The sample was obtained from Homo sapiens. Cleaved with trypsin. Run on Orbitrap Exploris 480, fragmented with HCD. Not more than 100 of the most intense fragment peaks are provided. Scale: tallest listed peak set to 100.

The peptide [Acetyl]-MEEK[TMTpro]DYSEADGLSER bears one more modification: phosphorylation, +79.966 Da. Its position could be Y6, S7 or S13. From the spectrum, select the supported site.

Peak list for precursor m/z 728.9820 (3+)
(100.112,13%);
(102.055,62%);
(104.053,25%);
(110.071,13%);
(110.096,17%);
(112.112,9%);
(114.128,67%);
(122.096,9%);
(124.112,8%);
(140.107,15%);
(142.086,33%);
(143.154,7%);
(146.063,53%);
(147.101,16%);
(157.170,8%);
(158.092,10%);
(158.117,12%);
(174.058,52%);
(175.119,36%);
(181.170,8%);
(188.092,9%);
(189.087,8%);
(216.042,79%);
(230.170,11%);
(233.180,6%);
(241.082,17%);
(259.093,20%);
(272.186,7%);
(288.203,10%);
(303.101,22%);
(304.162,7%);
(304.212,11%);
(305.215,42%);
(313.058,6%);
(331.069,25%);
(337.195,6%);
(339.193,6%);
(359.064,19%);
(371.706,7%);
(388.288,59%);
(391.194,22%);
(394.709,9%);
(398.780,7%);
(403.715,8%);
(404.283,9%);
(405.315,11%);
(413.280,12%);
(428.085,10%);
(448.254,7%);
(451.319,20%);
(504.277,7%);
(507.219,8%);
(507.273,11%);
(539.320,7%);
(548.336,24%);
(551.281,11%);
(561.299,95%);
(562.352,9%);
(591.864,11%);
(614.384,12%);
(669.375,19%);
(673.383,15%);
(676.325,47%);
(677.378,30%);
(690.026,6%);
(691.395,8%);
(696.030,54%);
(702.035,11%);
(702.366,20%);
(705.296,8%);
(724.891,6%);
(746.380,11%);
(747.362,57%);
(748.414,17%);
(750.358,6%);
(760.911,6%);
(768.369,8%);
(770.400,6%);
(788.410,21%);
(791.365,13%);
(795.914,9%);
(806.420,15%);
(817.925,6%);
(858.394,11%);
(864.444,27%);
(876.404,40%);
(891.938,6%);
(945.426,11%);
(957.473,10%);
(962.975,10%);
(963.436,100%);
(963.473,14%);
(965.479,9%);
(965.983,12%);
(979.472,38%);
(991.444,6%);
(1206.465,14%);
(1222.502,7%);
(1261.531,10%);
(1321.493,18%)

Y6, not S7, is consistent with y9 at 963.436 and b6 at 1222.502. For y5 at 561.299, y7 at 747.362 and y9 at 963.436, Y6 gives a match and placement on S13 gives none. It is on Y6, making the peptide [Acetyl]-MEEK[TMTpro]DY[Phospho]SEADGLSER.

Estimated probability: 0.99
Peak assignments:
y1 175.12
y2 304.16
y3 391.19
y4 504.28
y5 561.30
y6 676.33
y7 747.36
y8 876.40
y9 963.44
y10 1206.47
y11 1321.49
b1 174.06
b2 303.10
b4 864.44
b5 979.47
b6 1222.50
y1-NH3 158.09
y8-H2O 858.39
y9-H2O 945.43
a1 146.06
internal EEK[TMTpro]-H2O 673.38
internal EK[TMTpro]D 677.38
internal EEK[TMTpro] 691.40
internal K[TMTpro]DY[Phospho] 791.37
internal EEK[TMTpro]D 806.42
Imm-E 102.06
Imm-M 104.05
Imm-Y(ph) 216.04
tag ion 305.22